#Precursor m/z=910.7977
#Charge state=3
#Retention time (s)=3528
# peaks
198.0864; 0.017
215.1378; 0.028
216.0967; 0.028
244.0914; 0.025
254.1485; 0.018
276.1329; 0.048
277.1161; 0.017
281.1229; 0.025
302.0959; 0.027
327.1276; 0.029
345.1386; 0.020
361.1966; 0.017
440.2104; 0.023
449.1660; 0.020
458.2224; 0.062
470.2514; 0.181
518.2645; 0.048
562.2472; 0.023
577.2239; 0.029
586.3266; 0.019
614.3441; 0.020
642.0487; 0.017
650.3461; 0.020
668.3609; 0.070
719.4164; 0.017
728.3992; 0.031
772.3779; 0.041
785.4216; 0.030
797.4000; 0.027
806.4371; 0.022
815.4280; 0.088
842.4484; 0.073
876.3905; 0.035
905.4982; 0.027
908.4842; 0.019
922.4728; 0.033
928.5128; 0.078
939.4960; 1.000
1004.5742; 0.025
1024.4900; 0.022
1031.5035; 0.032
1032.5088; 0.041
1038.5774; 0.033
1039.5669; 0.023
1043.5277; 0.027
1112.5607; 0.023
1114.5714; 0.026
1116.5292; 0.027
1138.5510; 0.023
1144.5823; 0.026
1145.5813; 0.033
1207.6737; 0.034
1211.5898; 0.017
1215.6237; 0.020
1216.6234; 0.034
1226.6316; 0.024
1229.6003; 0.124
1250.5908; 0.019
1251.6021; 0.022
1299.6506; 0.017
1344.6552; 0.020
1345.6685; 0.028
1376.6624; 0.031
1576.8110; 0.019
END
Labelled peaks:
- int. QS-H2O, 198.0864
- b2, 215.1378
- int. QS, 216.0967
- int. GAD, 244.0914
- b3-H2O, 254.1485
- int. FQ, 276.1329
- int. DAD, 302.0959
- int. TGAD, 345.1386
- b5-H2O, 440.2104
- int. DADF, 449.1660
- b5, 458.2224
- y10 2+, 470.2514
- y5, 518.2645
- b7-H2O, 650.3461
- b7, 668.3609
- y7, 728.3992
- y8, 785.4216
- b8, 815.4280
- y9, 842.4484
- y10-NH3, 922.4728
- b9, 928.5128
- y10, 939.4960
- y11, 1038.5774
- b10, 1043.5277
- b11, 1114.5714
- b12-H2O, 1211.5898
- y13, 1226.6316
- b12, 1229.6003
- b13, 1376.6624
Candidate: LTGADPIFIDADFQSTVPGGPIGGQTR 0.99
Modified residues: none; Formula: C121H188N32O40; Calculated monoisotopic mass: 2729.3661 Da; Precursor mass error: +1.9 ppm; Share of listed intensity explained: 72%; Bonds covered: 16 of 26; Taxon: Canis lupus; Residues whose order the peaks leave open: L1-T2, G3-D5, P6-I7, S15-T16, P21-I22, G23-R27
Probable co-eluting peptide: MTDQEAIQDLWQWR, 2+, precursor 910.43. Ions: y2 361.1966, y7 1031.5035, y8 1144.5823, y9 1215.6237, y10 1344.6552

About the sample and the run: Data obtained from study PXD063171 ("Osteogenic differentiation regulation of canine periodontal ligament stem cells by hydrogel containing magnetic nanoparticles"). Organism: Canis lupus lupus. The study tests whether an injectable silk fibroin hydrogel containing magnetic nanohydroxyapatite and/or osteogenic growth peptide promotes osteogenic differentiation of canine periodontal ligament stem cells. Proteomics of cells cultured with the different hydrogel formulations was used to identify the signalling pathways involved. Proteins extracted in urea/TEAB with protease inhibitor (EasyPep kit), reduced with TCEP, alkylated with iodoacetamide, digested 3 h, cleaned up, dried and resuspended in 0.1% formic acid; analysed on a Q Exactive. Experimental condition: material: periodontal ligament stem cells. Protease for the digest: trypsin. Instrument for these spectra: Q Exactive.